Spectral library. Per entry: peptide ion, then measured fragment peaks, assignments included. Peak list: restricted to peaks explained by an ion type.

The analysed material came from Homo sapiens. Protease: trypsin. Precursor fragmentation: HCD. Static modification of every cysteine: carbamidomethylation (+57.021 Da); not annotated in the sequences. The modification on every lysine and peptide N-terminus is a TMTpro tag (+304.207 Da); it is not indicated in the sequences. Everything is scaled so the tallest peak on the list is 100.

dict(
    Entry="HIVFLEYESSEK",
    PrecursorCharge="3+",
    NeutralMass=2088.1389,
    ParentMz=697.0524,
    msms=[(442.274, 100, "b1"), (327.717, 81, "b3++"), (451.320, 67, "y1"), (401.251, 67, "b4++"), (555.357, 59, "b2"), (654.425, 54, "b3"), (120.081, 53, "imm. F"), (136.075, 50, "imm. Y"), (278.182, 42, "b2++"), (754.425, 40, "y4"), (801.494, 26, "b4"), (667.395, 26, "y3"), (580.362, 23, "y2"), (522.815, 19, "b6++ isotope"), (305.215, 19, "tag ion"), (110.071, 18, "imm. H"), (522.313, 18, "b6++"), (233.165, 15, "int(FL-CO)"), (1044.621, 14, "b6 isotope"), (261.159, 13, "int(FL)"), (883.467, 13, "y5"), (221.641, 13, "b1++"), (265.118, 13, "int(EY-CO)"), (293.112, 11, "int(EY)"), (458.294, 11, "b5++ isotope"), (457.793, 11, "b5++"), (1043.620, 10, "b6"), (414.278, 10, "a1"), (243.134, 9, "int(LE)"), (915.579, 9, "b5 isotope"), (1047.535, 8, "y6 isotope"), (914.578, 8, "b5"), (1046.530, 7, "y6"), (527.364, 7, "a2"), (866.458, 6, "y5-H2O isotope"), (390.202, 6, "int(FLE)"), (865.458, 6, "y5-H2O")]
)
ID confidence: 99%

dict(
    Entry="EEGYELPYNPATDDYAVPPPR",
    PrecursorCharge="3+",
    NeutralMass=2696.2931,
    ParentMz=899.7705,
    msms=[(466.276, 100, "y4"), (912.425, 64, "b5"), (1025.510, 51, "b6"), (1299.636, 24, "y12 isotope"), (783.383, 20, "b4"), (136.075, 19, "imm. Y"), (375.165, 18, "int(PYN)"), (1298.634, 17, "y12"), (620.322, 16, "b3"), (233.128, 15, "int(PY-CO)"), (799.445, 11, "y7"), (755.389, 11, "a4"), (500.198, 11, "int(PATDD)"), (449.249, 10, "y4-NH3"), (261.123, 10, "int(PY)"), (369.224, 9, "y3"), (175.118, 9, "y1"), (1400.672, 8, "b9 isotope"), (1130.542, 7, "y10"), (563.299, 7, "b2"), (434.258, 7, "b1"), (884.430, 7, "y16-H2O++"), (352.197, 6, "y3-NH3"), (997.515, 6, "a6"), (565.344, 6, "y5"), (169.097, 6, "int(PA)"), (636.382, 6, "y6"), (385.170, 5, "int(PATD)"), (1399.670, 5, "b9"), (1029.490, 5, "y9"), (141.102, 5, "int(PA-CO)"), (305.214, 4, "tag ion"), (272.172, 4, "y2"), (212.103, 4, "int(NP)"), (1285.632, 4, "b8"), (1413.677, 4, "y13 isotope"), (270.144, 4, "int(PAT)"), (1412.673, 4, "y13"), (1007.499, 3, "b6-H2O"), (195.112, 3, "int(PP)"), (255.145, 3, "y2-NH3")]
)
ID confidence: 99%

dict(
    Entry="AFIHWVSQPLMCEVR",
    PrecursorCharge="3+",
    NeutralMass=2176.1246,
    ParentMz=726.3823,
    msms=[(110.071, 100, "imm. H"), (636.405, 64, "b3"), (159.091, 36, "imm. W"), (387.236, 32, "b4++"), (904.436, 31, "y7"), (523.321, 30, "b2"), (1119.526, 30, "y9"), (120.081, 17, "imm. F"), (773.463, 17, "b4"), (1218.594, 16, "y10"), (175.119, 10, "y1"), (1404.671, 9, "y11"), (480.275, 8, "b5++"), (376.252, 8, "b1"), (274.187, 8, "y2"), (608.410, 7, "a3"), (305.215, 6, "tag ion"), (745.468, 6, "a4"), (211.144, 5, "int(PL)"), (1032.492, 5, "y8"), (183.149, 4, "int(PL-CO)"), (694.300, 4, "y5"), (324.145, 4, "int(HW)"), (887.411, 3, "y7-NH3"), (529.810, 3, "b6++"), (1015.466, 3, "y8-NH3"), (495.326, 3, "a2")]
)
ID confidence: 99%

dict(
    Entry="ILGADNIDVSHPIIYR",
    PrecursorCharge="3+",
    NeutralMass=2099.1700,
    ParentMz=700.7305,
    msms=[(661.401, 100, "y5"), (110.071, 60, "imm. H"), (888.511, 47, "b6"), (774.467, 42, "b5"), (1099.587, 38, "y9"), (885.492, 37, "y7"), (418.299, 35, "b1"), (531.383, 25, "b2"), (588.404, 24, "b3"), (659.441, 23, "b4"), (798.460, 22, "y6"), (984.560, 22, "y8"), (175.119, 19, "y1"), (1116.620, 18, "b8"), (211.144, 12, "int(PI)"), (225.098, 10, "int(SH)"), (390.305, 9, "a1"), (644.375, 9, "y5-NH3"), (230.077, 8, "int(DN)"), (324.228, 8, "int(PII)"), (451.266, 8, "y3"), (183.149, 7, "int(PI-CO)"), (338.182, 7, "y2"), (564.349, 6, "y4"), (305.215, 6, "tag ion"), (197.103, 6, "int(SH-CO)"), (321.155, 6, "y2-NH3"), (860.518, 5, "a6"), (1212.670, 5, "y10"), (357.176, 5, "int(LGAD)"), (244.092, 4, "int(GAD)"), (550.299, 4, "y9++"), (1001.594, 4, "b7"), (1569.802, 4, "y14"), (434.238, 4, "y3-NH3"), (399.734, 4, "y6++"), (1682.884, 4, "y15"), (1284.709, 4, "b10-H2O"), (1326.714, 4, "y11"), (136.075, 4, "imm. Y"), (1302.722, 4, "b10"), (331.206, 3, "y5++"), (1082.563, 3, "y9-NH3"), (187.107, 3, "int(VS)"), (631.447, 3, "a4"), (1215.689, 3, "b9")]
)
ID confidence: 99%

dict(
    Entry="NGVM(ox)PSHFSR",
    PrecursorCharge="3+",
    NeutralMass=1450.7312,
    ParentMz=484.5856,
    msms=[(476.281, 100, "b2"), (730.362, 76, "y6"), (575.349, 59, "b3"), (110.071, 32, "imm. H"), (547.354, 28, "a3"), (546.278, 22, "y4"), (633.310, 22, "y5"), (409.220, 19, "y3"), (813.399, 16, "y7-CH4SO"), (419.259, 16, "b1"), (175.119, 16, "y1"), (273.643, 12, "y4++"), (463.252, 10, "p-CH4SO+++"), (712.352, 9, "y6-H2O"), (713.339, 9, "y6-NH3"), (365.686, 9, "y6++"), (658.384, 8, "b4-CH4SO"), (285.135, 7, "int(HF)"), (262.151, 7, "y2"), (322.151, 6, "int(PSH)"), (722.385, 6, "b4"), (372.165, 5, "int(SHF)"), (157.097, 5, "int(GV)"), (225.098, 5, "int(SH)"), (529.251, 5, "y4-NH3"), (448.285, 5, "a2"), (257.140, 4, "int(HF-CO)"), (469.219, 4, "int(PSHF)"), (305.216, 4, "tag ion"), (308.154, 4, "y5-H2O++"), (877.399, 4, "y7"), (317.159, 3, "y5++"), (304.140, 3, "int(PSH-H2O)"), (185.092, 3, "int(PS)"), (558.323, 3, "b3-NH3"), (615.302, 3, "y5-H2O"), (392.192, 3, "y3-NH3"), (112.087, 3, "imm. R-NH3"), (158.093, 3, "y1-NH3"), (969.490, 3, "y9-CH4SO"), (245.125, 2, "y2-NH3"), (616.291, 2, "y5-NH3"), (120.081, 2, "imm. F"), (391.265, 2, "a1"), (556.254, 2, "int(PSHFS)")]
)
ID confidence: 99%

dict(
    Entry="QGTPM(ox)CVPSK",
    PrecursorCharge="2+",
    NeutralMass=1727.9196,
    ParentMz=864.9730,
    msms=[(635.406, 100, "y3"), (451.321, 70, "y1"), (591.342, 54, "b3"), (305.215, 40, "tag ion"), (832.967, 32, "p-CH4SO++"), (433.274, 28, "b1"), (1074.598, 24, "y7-CH4SO"), (1030.533, 16, "b7-CH4SO"), (894.503, 14, "y5"), (1278.630, 13, "b9"), (931.464, 13, "b6-CH4SO"), (490.297, 13, "b2"), (563.348, 12, "a3"), (405.281, 12, "a1"), (1138.595, 10, "y7"), (1094.530, 8, "b7"), (995.451, 7, "b6")]
)
ID confidence: 90%